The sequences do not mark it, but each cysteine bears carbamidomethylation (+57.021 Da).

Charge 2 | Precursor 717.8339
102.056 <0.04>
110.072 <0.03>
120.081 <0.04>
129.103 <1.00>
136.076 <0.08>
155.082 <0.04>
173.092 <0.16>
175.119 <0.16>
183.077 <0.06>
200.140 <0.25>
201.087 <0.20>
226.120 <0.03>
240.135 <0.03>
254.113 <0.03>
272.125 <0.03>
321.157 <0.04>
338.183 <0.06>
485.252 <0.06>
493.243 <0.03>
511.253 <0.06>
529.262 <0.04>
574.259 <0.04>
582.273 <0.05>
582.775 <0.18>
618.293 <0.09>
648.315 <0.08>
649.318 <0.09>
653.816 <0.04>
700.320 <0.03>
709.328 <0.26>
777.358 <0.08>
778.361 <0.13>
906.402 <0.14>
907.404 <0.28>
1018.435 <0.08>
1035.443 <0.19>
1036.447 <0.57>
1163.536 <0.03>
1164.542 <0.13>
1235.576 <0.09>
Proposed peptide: EAAKEEEYFYR (prob. 0.99)
Share of listed intensity explained: 32% | Bonds covered: 9 of 10 | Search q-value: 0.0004 | Protein match: ATP synthase F1 subunit epsilon (GEV33_005520, A0A8J6HNN0) | Protein positions: 33-43 | Observed mass: 1433.653 Da | Specificity: one end was not made by the enzyme | Order not shown by the fragments: E1-A2
Fragment matches: 201.087 is b2+, 1035.443 is y7+, 175.119 is y1+, 173.092 is a2+, 906.402 is y6+, 648.315 is y4+, 777.358 is y5+, 136.076 is immonium Y, 511.253 is b5-H2O+, 183.077 is b2-H2O+, 485.252 is y3+, 338.183 is y2+, 582.273 is y8++, 120.081 is immonium F, 102.056 is a1+, 529.262 is b5+, 321.157 is y2-NH3+, 272.125 is b3+, 1163.536 is y8+, 254.113 is b3-H2O+

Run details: Recorded for this sample: material: dried whole insect powder. Proteins were subjected to digestion with trypsin. Instrument for these spectra: Q Exactive HF.